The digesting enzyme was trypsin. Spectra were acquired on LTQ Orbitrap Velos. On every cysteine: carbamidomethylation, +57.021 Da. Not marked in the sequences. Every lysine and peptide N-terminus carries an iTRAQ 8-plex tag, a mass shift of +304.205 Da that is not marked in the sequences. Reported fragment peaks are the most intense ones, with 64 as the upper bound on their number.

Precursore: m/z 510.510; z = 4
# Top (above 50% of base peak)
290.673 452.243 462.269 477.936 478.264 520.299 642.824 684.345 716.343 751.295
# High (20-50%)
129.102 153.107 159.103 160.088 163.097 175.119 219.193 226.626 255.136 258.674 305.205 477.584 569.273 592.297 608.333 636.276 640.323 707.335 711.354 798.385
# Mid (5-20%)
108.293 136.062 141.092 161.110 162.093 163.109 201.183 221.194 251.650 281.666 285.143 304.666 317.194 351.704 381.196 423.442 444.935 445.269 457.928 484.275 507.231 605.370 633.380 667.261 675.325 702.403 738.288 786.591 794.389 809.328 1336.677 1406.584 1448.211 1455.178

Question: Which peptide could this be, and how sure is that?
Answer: M[Oxidation]GVM[Oxidation]TKDECTAR (near certain)

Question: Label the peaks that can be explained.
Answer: y(1) 175.119, y(4) 507.231, y(5) 636.276, y(6) 751.295, y(7)++ 592.297, y(8)++ 642.824, y(9)++ 716.343, y(11)++ 794.389, b(1) 452.243, b(3) 608.333, y(9)-CH4SO++ 684.345, y(9)-H2O++ 707.335, b(2)-CH4SO 445.269

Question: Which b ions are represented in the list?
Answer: b1 and b3.